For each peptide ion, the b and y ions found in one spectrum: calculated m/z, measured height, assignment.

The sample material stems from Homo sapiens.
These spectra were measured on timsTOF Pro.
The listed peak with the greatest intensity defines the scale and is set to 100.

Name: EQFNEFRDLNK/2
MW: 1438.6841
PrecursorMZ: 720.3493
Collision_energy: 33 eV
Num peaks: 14
261.156 64 y2
374.240 41 y3
405.177 33 b3
489.267 100 y4
645.368 72 y5
648.262 79 b5
792.436 84 y6
921.479 71 y7
951.432 36 b7
1035.522 72 y8
1066.459 57 b8
1179.543 49 b9
1182.590 59 y9
1293.586 38 b10

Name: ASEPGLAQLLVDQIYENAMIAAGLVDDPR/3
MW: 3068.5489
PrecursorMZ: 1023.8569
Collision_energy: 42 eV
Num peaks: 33
272.172 81 y2
288.119 33 b3
387.199 66 y3
442.193 64 b5
502.226 77 y4
555.277 37 b6
579.303 12 y11^2
601.294 55 y5
626.314 55 b7
714.378 32 y6
736.364 6 y14^2
754.373 34 b8
771.400 100 y7
842.437 59 y8
867.457 25 b9
874.438 42 y16^2
913.474 79 y9
980.541 25 b10
1026.558 34 y10
1079.609 26 b11
1102.057 54 y20^2
1157.598 59 y11
1158.599 26 y21^2
1194.636 13 b12
1222.628 12 y22^2
1228.635 6 y12
1322.695 14 b13
1342.678 26 y13
1391.726 21 y26^2
1435.779 25 b14
1471.721 6 y14
1598.842 32 b15
1634.784 20 y15

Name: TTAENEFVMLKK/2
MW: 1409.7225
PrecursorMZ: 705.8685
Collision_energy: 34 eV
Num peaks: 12
203.103 57 b2
275.208 100 y2
388.292 56 y3
403.182 99 b4
519.332 70 y4
646.268 14 b6
765.469 64 y6
894.512 36 y7
1008.555 26 y8
1137.597 58 y9
1208.634 25 y10
1309.682 65 y11

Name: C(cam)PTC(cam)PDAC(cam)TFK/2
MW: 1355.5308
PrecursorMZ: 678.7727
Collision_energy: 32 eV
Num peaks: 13
294.181 59 y2
359.138 100 b3
395.229 48 y3
519.169 81 b4
555.260 27 y4
626.297 33 y5
731.249 7 b6
741.324 48 y6
838.376 52 y7
962.316 31 b8
998.407 69 y8
1099.455 51 y9
1196.507 7 y10

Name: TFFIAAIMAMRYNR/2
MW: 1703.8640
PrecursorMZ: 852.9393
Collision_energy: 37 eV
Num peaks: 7
249.123 59 b2
396.192 55 b3
764.434 71 b7
810.404 57 y6
1196.603 100 y10
1309.687 87 y11
1456.755 37 y12

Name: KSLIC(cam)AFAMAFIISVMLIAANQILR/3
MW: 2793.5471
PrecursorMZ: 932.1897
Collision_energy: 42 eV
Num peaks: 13
357.716 67 y6^2
449.777 46 y8^2
621.374 14 y11^2
673.370 88 b6
714.426 74 y6
785.463 100 y7
892.469 63 b16^2
898.547 52 y8
949.011 29 b17^2
952.547 19 y17^2
988.065 33 y18^2
1022.516 24 b9
1093.553 17 b10

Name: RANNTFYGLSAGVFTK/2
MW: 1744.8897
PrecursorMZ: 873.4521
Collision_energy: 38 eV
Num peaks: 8
709.388 59 y7
924.432 14 b8
1037.516 33 b9
1124.548 25 b10
1189.625 36 y11
1195.585 100 b11
1252.607 32 b12
1351.675 79 b13

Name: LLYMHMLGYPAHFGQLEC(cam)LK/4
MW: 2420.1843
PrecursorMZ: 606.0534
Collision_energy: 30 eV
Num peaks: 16
420.228 38 y3
549.270 67 y4
566.284 100 y9^2
650.329 81 y11^2
662.354 81 y5
760.372 62 y13^2
790.413 26 y6
816.914 49 y14^2
847.434 26 y7
880.426 75 b15^2
882.434 33 y15^2
994.503 25 y8
1001.489 27 b17^2
1154.557 29 y19^2
1202.599 56 y10
1299.651 26 y11

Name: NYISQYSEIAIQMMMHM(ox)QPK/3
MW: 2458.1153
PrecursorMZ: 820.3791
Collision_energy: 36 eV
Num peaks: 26
244.166 32 y2
278.114 59 b2
372.224 39 y3
391.198 100 b3
478.230 13 b4
519.260 12 y4
525.224 29 y8^2
589.253 38 y9^2
606.288 12 b5
645.795 22 y10^2
656.318 19 y5
681.313 53 y11^2
737.856 31 y12^2
787.359 24 y6
802.377 37 y13^2
845.893 27 y14^2
856.384 35 b7
918.399 27 y7
927.424 19 y15^2
991.454 33 y16^2
1034.970 39 y17^2
1049.440 27 y8
1091.512 54 y18^2
1177.499 19 y9
1290.583 16 y10
1361.620 19 y11

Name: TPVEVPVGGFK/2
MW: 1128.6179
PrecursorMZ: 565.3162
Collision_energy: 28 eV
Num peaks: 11
298.176 52 b3
351.203 77 y3
408.224 31 y4
427.219 87 b4
526.287 51 b5
604.345 95 y6
703.414 68 y7
832.456 100 y8
931.525 12 y9
983.520 40 b10
1028.578 9 y10

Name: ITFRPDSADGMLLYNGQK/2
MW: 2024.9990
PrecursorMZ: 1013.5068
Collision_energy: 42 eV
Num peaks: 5
609.299 100 y5
722.383 67 y6
1003.484 18 b9
1296.625 67 y12
1304.630 22 b12